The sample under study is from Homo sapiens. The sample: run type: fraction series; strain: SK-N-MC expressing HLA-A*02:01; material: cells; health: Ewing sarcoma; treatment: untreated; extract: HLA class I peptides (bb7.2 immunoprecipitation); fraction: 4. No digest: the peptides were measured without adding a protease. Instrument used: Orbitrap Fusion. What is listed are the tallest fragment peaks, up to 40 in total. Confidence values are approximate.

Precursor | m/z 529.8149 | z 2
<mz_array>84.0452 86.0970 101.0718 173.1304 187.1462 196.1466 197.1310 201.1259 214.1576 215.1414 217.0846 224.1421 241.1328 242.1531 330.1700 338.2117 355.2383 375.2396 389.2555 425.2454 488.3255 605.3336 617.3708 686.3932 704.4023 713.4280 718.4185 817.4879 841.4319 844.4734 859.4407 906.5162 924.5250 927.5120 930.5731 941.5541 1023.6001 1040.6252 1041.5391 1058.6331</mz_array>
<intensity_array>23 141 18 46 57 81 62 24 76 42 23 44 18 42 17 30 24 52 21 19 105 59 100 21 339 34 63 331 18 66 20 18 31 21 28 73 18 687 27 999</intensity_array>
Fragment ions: 375.2396 is y(3), 488.3255 is y(4), 617.3708 is y(5), 704.4023 is y(6), 817.4879 is y(7), 930.5731 is y(8), 242.1531 is b(2), 355.2383 is b(3), 941.5541 is b(8), 686.3932 is y(6)-H2O, 224.1421 is b(2)-H2O, 338.2117 is b(3)-NH3, 425.2454 is b(4)-NH3, 924.5250 is b(8)-NH3, 101.0718 is a(1), 214.1576 is a(2), 1058.6331 is parent, 330.1700 is int(LSE), 84.0452 is imm E-H2O, 86.0970 is imm L/I
Likeliest peptide: QLLSEITRV 99%
Formula: C46H83N13O15
Source protein: Proteasome activator complex subunit 4 (PSME4, Q14997)
Taxon: Homo sapiens
Order taken from the database: T7-R8